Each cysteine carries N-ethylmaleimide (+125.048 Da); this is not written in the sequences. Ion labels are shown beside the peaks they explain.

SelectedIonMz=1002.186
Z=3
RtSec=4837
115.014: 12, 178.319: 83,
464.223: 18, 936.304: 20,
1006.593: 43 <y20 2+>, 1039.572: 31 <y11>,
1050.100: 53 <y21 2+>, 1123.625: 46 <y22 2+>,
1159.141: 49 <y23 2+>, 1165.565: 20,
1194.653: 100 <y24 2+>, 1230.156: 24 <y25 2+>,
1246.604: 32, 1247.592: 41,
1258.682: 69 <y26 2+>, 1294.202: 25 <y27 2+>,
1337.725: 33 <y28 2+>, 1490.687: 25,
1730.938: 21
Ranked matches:
* DNTSAGAAAM(ox)SPIASHLLLQGGPLAAQNALK, 90%
Molecular formula: C128H214N38O43S
Matched intensity: 64%
Cleavages seen: 10 of 30
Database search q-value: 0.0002
Taxon: Rhodotorula toruloides
Precursor neutral mass: 3003.536 Da

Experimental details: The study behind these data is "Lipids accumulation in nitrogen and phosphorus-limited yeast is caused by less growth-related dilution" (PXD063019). Organisms in this study: Yarrowia lipolytica and Rhodotorula toruloides. Conditions of this sample: strain: IFO0880; material: cells; method: label-free data-dependent acquisition, Orbitrap Fusion Lumos. The digesting enzyme was trypsin. The fragmentation method was HCD.